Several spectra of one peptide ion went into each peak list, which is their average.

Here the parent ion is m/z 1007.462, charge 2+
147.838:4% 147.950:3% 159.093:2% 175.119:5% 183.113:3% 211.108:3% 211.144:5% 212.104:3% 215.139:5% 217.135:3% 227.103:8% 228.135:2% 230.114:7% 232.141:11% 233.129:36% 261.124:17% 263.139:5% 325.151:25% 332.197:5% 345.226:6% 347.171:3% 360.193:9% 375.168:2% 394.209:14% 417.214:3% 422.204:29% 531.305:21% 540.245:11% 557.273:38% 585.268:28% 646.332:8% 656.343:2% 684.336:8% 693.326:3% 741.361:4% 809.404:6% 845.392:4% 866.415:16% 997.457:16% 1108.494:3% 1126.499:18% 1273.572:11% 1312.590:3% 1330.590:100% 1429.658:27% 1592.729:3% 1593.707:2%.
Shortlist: {"Q[-17.0265]VNPYVGFEMGYDWLGR": "99%"}
Modifications: cyclisation to pyroglutamate on Q1; Chemical formula: C94H128N22O26S; Taxon: Escherichia coli
Matched peaks: y1 (175.12), y2 (232.14), y3 (345.23), y4 (531.31), y5 (646.33), y7 (866.42), y8 (997.46), y9 (1126.50), y10 (1273.57), y11 (1330.59), y12 (1429.66), y13 (1592.73), y14^2+ (845.39), b2 (211.11), b3 (325.15), b4 (422.20), b5 (585.27), b6 (684.34), b7 (741.36), y9-H2O (1108.49), y11-H2O (1312.59), a2 (183.11), a4 (394.21), a5 (557.27), a6 (656.34), int(NP) (212.10), int(PY-CO) (233.13), int(PY) (261.12), int(YV) (263.14), int(PYV) (360.19), int(NPY) (375.17), int(PYVG) (417.21), int(PYVGFE) (693.33), imm(W) (159.09), y13 13C (1593.71)

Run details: Species of origin: Escherichia coli. Fragment ions were generated by HCD.